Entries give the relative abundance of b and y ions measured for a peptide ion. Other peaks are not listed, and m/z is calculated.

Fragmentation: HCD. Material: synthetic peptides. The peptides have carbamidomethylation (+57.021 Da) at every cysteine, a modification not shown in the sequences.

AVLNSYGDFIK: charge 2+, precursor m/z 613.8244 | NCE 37
147.113,270 y1;171.113,1000 b2;
260.197,200 y2;284.197,100 b3;
398.240,10 b4;407.265,350 y3;
485.272,10 b5;522.292,120 y4;
579.314,550 y5;742.377,310 y6;
829.409,550 y7;943.452,520 y8;
1056.536,320 y9

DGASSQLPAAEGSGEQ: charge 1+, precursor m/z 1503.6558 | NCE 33
147.076,50 y1;244.093,40 b3;
276.119,20 y2;331.125,90 b4;
333.140,30 y3;418.157,20 b5;
420.173,30 y4;477.194,100 y5;
546.215,110 b6;606.237,120 y6;
659.299,250 b7;677.274,110 y7;
748.311,20 y8;756.352,20 b8;
845.364,1000 y9;898.427,40 b10;
958.448,110 y10;1027.469,30 b11

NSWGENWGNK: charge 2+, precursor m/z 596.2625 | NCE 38
147.113,220 y1;202.082,390 b2;
261.156,300 y2;318.177,610 y3;
388.162,170 b3;504.257,420 y4;
618.299,310 y5;747.342,110 y6;
804.363,1000 y7;990.443,200 y8;
1077.475,20 y9

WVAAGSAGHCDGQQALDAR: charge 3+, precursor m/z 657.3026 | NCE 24
175.119,20 y1;246.156,70 y2;
286.155,200 b2;357.192,60 b3;
361.183,10 y3;428.229,10 b4;
474.267,10 y4;545.304,20 y5;
635.783,20 y11²⁺;664.294,20 y12²⁺;
673.363,20 y6;699.813,20 y13²⁺;
743.329,40 y14²⁺;771.839,160 y15²⁺;
807.358,210 y16²⁺;842.876,1000 y17²⁺;
858.443,20 y8;892.411,100 y18²⁺;
973.470,10 y9;1133.500,10 y10

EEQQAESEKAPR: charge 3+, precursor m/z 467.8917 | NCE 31
172.108,20 y3²⁺;175.119,40 y1;
236.156,50 y4²⁺;259.092,60 b2;
272.172,250 y2;300.677,30 y5²⁺;
343.209,400 y3;344.193,520 y6²⁺;
387.151,10 b3;408.714,320 y7²⁺;
444.233,1000 y8²⁺;471.304,310 y4;
508.262,280 y9²⁺;572.291,90 y10²⁺;
600.346,120 y5;636.813,30 y11²⁺;
687.378,330 y6;816.421,150 y7;
887.458,160 y8;1015.517,20 y9

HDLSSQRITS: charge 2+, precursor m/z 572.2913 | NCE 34
253.093,1000 b2;366.177,120 b3;
412.704,180 b7²⁺;453.209,30 b4;
469.246,100 b8²⁺;476.283,50 y4;
519.770,130 b9²⁺;604.341,50 y5;
691.373,180 y6;778.405,540 y7;
891.489,870 y8;1006.516,960 y9

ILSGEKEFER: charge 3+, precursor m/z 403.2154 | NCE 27
175.119,50 y1;227.175,50 b2;
304.162,10 y2;354.687,50 y5²⁺;
419.209,20 y6²⁺;447.719,120 y7²⁺;
451.230,80 y3;491.235,1000 y8²⁺;
547.777,400 y9²⁺;580.273,150 y4;
708.367,80 y5;837.410,20 y6;
894.432,30 y7;981.464,20 y8

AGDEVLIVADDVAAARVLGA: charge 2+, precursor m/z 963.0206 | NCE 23
244.093,40 b3;260.160,190 y3;
359.229,240 y4;373.135,130 b4;
472.204,460 b5;515.330,560 y5;
585.288,870 b6;586.367,400 y6;
657.404,510 y7;698.372,1000 b7;
728.441,440 y8;783.910,420 b16²⁺;
797.440,670 b8;827.510,110 y9;
833.444,750 b17²⁺;868.477,300 b9;
889.986,550 b18²⁺;918.497,140 b19²⁺;
942.537,130 y10;983.504,80 b10;
1057.564,380 y11;1098.531,90 b11;
1128.601,750 y12;1197.600,150 b12;
1227.669,750 y13;1268.637,150 b13;
1339.674,100 b14;1340.753,320 y14;
1410.711,100 b15;1453.837,190 y15;
1552.906,20 y16;1566.812,100 b16;
1665.881,50 b17

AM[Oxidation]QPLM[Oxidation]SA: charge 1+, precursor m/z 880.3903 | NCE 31
219.080,130 b2;324.122,260 y3;
347.138,250 b3;437.206,50 y4;
534.259,1000 y5;557.275,110 b5;
662.318,90 y6;704.311,110 b6

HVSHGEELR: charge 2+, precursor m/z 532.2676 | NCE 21
237.135,730 b2;288.203,190 y2;
324.167,90 b3;461.226,60 b4;
463.738,220 y8²⁺;603.310,40 y5;
740.369,90 y6;776.332,210 b7;
827.401,1000 y7;889.416,50 b8;
926.469,100 y8

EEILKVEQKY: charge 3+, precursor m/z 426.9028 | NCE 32
182.081,520 y1;259.092,160 b2;
310.176,600 y2;372.177,30 b3;
397.724,1000 y6²⁺;438.235,250 y3;
454.266,900 y7²⁺;485.266,180 b8²⁺;
510.808,180 y8²⁺;567.277,340 y4;
575.329,20 y9²⁺;666.346,740 y5;
712.424,20 b6;794.441,430 y6;
907.525,120 y7